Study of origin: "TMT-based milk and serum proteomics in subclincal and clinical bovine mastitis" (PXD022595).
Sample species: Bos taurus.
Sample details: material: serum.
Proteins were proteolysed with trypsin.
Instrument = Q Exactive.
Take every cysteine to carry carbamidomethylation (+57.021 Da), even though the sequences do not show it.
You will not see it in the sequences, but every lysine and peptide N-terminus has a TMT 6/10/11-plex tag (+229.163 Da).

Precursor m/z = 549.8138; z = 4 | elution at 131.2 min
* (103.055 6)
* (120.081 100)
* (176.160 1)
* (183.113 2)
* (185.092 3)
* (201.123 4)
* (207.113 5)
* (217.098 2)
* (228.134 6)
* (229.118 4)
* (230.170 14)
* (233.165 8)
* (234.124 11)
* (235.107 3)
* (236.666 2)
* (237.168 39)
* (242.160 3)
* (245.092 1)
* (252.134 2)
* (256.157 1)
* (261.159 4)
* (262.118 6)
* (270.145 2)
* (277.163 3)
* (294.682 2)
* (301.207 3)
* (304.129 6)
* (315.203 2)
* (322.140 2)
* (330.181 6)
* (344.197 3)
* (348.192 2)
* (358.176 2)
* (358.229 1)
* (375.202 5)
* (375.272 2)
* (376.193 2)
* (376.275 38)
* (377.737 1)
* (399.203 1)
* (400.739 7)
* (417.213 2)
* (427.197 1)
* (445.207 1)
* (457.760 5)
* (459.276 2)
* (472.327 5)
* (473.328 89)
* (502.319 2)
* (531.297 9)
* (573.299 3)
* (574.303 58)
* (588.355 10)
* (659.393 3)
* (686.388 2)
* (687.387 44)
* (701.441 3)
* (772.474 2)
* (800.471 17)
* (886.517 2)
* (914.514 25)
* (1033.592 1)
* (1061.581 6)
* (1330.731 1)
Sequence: AGTDLLNFLSSFIDPK, 0.99
PTMs: only the fixed ones
Theoretical neutral mass: 2195.2244 Da
Error: +0.8 ppm
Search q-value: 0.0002
Protein match: Apolipoprotein A-II (APOA2, P81644)
Labelled peaks:
| m/z | ion |
|---|---|
| 120.08 | imm(F) |
| 473.33 | y2 |
| 574.30 | b4 |
| 687.39 | b5 |
| 237.17 | y2++ |
| 376.28 | y1 |
| 914.51 | b7 |
| 800.47 | b6 |
| 230.17 | tag ion |
| 234.12 | int NF-CO |
| 588.36 | y3 |
| 233.17 | int FL-CO |
| 262.12 | int NF |
| 228.13 | int LN |
| 1061.58 | b8 |
| 330.18 | int FLS-H2O |
| 304.13 | int SSF-H2O |
| 375.20 | int LNF |
| 207.11 | int SF-CO |
| 229.12 | int DL |
| 261.16 | int FL |
| 201.12 | int LS |
| 659.39 | a5 |
| 235.11 | int SF |
| 701.44 | y4 |
| 301.21 | b1 |
| 294.68 | y3++ |
| 459.28 | b3 |
| 217.10 | int SF-H2O |
| 183.11 | int LS-H2O |
| 322.14 | int SSF |
| 772.47 | a6 |
| 886.52 | a7 |
| 348.19 | int FLS |
| 1033.59 | a8 |
| 358.23 | b2 |
| 1330.73 | b11-H2O |